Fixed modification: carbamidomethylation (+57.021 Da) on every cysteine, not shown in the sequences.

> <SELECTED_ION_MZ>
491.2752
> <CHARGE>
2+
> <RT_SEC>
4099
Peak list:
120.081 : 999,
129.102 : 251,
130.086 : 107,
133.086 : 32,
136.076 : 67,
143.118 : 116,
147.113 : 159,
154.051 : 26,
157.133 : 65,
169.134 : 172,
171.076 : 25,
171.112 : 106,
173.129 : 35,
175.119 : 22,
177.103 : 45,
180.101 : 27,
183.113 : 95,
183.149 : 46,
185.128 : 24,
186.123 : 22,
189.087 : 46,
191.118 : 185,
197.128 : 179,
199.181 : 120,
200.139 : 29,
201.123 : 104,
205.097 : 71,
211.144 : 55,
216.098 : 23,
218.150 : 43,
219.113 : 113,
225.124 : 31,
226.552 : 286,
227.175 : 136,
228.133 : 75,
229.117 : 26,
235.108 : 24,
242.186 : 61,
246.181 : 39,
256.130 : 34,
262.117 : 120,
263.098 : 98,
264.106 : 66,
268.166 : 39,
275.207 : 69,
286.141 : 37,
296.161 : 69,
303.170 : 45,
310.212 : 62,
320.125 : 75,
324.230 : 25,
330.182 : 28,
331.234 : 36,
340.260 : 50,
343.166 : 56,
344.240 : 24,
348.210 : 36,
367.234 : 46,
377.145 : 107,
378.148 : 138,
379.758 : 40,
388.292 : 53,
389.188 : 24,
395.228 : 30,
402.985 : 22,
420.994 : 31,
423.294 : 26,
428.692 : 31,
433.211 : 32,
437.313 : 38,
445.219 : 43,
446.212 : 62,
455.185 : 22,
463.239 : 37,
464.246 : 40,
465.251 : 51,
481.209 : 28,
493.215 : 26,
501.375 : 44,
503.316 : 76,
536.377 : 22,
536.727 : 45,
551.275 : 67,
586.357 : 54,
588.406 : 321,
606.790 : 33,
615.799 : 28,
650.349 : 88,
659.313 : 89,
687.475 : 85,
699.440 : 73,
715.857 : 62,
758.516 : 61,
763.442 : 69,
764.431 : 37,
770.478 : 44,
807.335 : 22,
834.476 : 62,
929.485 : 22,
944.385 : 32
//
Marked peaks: 147.113 is y1, 218.150 is y2, 331.234 is y3, 503.316 is y5, 650.349 is y6, 763.442 is y7, 834.476 is y8, 219.113 is b2, 129.102 is y1-H2O, 130.086 is y1-NH3, 200.139 is y2-H2O, 201.123 is y2-NH3, 586.357 is y6-CH4SO, 699.440 is y7-CH4SO, 770.478 is y8-CH4SO, 191.118 is a2, 433.211 is internal ALM[Oxidation]T, 120.081 is F immonium
Leading candidate: FALM[Oxidation]TAIAK
Assignment confidence: 99%
Modified residues: oxidation on M4; Calculated monoisotopic mass: 980.5365 Da; Matched intensity: 34%; Bonds covered: 7 of 8; Protein's organism: Fervidobacterium pennivorans

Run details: This one is from Fervidobacterium pennivorans DSM 9078. Recorded for this sample: strain: DSM 9078; genome: CP003260. The protease used was trypsin. The experiment used Orbitrap Exploris 480 as its mass spectrometer.